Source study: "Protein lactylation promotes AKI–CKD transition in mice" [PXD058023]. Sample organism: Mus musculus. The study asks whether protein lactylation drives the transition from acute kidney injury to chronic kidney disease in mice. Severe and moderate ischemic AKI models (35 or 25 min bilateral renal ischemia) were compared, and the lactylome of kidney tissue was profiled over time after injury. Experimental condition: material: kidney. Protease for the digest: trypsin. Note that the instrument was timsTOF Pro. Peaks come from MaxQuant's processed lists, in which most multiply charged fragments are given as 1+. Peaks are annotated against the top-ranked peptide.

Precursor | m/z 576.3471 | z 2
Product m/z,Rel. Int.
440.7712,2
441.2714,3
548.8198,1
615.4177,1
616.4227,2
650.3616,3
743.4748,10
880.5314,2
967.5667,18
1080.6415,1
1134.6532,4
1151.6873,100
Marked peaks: y6++ (440.7712), y4 (615.4177), b6 (650.3616), y5 (743.4748), y6 (880.5314), y7 (967.5667), y8 (1080.6415), prec (1151.6873)
Proposed sequence: AISHQLLK[+86.0368]R (confidence 90%)
Modifications: hydroxyisobutyrylation on K8
Molecular formula: C51H90N16O14
Theoretical neutral mass: 1150.6822 Da
Precursor mass error: -2.3 ppm
Share of listed intensity explained: 94%
Protein's organism: Mus musculus
Precursor neutral mass: 1150.680 Da
Order not shown by the fragments: L7-R9